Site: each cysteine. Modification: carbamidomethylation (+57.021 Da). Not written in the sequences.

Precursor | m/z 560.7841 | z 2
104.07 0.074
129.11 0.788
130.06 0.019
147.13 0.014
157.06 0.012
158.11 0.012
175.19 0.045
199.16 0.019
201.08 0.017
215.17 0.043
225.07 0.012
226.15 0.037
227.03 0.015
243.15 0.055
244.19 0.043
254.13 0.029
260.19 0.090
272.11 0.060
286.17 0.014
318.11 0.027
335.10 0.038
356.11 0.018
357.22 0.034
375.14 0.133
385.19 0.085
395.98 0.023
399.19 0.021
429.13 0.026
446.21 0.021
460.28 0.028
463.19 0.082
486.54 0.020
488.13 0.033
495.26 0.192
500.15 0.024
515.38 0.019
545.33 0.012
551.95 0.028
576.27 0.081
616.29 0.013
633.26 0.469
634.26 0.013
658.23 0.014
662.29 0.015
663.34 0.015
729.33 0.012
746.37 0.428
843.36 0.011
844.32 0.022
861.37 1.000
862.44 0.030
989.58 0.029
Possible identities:
- MKDLGIQCR (high)
Chemical formula: C45H81N15O14S2 | Mass error: +0.7 ppm | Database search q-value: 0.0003 | Residues the ladder does not order: none
Matched peaks: {"175.19": "y1", "243.15": "b2-17", "260.19": "b2", "318.11": "y2-17", "335.10": "y2", "357.22": "b3-18", "375.14": "b3", "385.19": "b7-17^2+ or b7-18^2+", "446.21": "y3-17", "460.28": "a4", "463.19": "y3", "488.13": "b4", "495.26": "y8^2+", "551.95": "parent-18^2+", "576.27": "y4", "633.26": "y5", "634.26": "y5 M+1", "746.37": "y6", "844.32": "y7-17", "861.37": "y7", "862.44": "y7 M+1", "989.58": "y8"}

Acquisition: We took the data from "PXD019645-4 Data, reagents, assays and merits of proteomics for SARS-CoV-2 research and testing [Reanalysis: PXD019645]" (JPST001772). The peptides come from proteins digested with trypsin. Instrument | Orbitrap Fusion Lumos. Low-resolution MS/MS; allow 0.5 m/z on fragment masses.